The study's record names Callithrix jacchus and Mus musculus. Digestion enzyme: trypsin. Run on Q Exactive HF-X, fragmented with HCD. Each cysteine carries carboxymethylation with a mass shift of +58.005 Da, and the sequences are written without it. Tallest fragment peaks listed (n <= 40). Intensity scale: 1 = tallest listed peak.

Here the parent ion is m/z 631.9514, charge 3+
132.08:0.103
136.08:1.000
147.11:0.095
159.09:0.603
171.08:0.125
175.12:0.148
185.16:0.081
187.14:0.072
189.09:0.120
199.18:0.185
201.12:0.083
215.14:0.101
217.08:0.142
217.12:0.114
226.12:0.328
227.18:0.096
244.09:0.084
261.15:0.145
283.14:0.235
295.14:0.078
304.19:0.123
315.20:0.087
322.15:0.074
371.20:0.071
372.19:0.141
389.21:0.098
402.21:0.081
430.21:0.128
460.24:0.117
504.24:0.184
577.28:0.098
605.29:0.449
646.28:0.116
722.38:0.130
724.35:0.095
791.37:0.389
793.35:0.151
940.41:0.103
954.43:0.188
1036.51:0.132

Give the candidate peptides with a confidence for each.
TDPQGFFFYWTDQNK (confident, 99%)

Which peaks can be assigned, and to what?
mz,ion
136.08,Imm-Y
159.09,Imm-W
605.29,y5
791.37,y6
226.12,int PQ
283.14,int PQG
954.43,y7
504.24,y4
793.35,b7
261.15,y2
217.08,b2
372.19,y3-NH3
430.21,int PQGF
189.09,a2
646.28,b6
940.41,b8
389.21,y3
577.28,int PQGFF
147.11,y1
724.35,int PQGFFF
244.09,int DQ
295.14,int FF
371.20,y3-H2O

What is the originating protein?
1-phosphatidylinositol 4,5-bisphosphate phosphodiesterase beta-1 (Plcb1, Q9Z1B3, Mus musculus), residues 45 to 59 (shared; other genes: 1).

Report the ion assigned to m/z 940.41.
m/z 940.41: b8, the first 8 residues (TDPQGFFF), charge 1+.

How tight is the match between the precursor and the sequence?
The deviation from the calculated m/z of 631.9529 is -2.4 ppm.

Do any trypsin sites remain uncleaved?
Zero missed sites.